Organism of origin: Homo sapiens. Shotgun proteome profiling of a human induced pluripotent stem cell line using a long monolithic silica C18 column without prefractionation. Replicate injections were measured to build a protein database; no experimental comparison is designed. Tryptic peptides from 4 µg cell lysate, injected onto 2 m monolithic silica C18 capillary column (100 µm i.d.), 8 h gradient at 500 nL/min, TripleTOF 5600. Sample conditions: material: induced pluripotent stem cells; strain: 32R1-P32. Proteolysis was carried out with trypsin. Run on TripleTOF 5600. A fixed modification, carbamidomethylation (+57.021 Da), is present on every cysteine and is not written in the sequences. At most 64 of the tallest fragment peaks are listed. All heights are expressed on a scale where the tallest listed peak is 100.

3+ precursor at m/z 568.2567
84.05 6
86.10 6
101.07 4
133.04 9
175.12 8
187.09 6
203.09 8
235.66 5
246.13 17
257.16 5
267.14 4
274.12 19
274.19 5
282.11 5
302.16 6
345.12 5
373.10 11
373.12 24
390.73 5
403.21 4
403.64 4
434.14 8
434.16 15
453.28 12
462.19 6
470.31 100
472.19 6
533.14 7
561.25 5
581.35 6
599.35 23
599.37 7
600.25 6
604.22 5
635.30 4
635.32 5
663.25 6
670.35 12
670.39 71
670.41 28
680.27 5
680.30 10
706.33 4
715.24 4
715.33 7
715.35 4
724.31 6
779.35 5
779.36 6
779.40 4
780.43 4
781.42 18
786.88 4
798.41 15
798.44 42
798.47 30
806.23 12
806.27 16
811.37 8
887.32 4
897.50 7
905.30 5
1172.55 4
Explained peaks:
- y1, 175.12
- y2, 274.19
- y4, 470.31
- y4^2, 235.66
- y5, 599.35
- y6, 670.39
- y7, 798.44
- y8, 897.50
- y11^2, 635.32
- y12^2, 715.33
- b2, 274.12
- b3, 434.16
- b6, 806.27
- y2-17, 257.16
- y4-17, 453.28
- y5-18, 581.35
- y7-18, 780.43
- y7-17, 781.42
- y12-18^2, 706.33
- b7-18, 887.32
- a2, 246.13
- internal CPDC, 533.14
- Q immonium, 101.07
- C(cam) immonium, 133.04
Top candidate: SWCPDCVQAEPVVR 99%
Molecular formula: C72H111N21O23S2 | Matched intensity: 57% | Protein match: Thioredoxin domain-containing protein 17 (TXNDC17, Q9BRA2) | Stretches of unproven order: S1-W2, P4-C6, P11-V12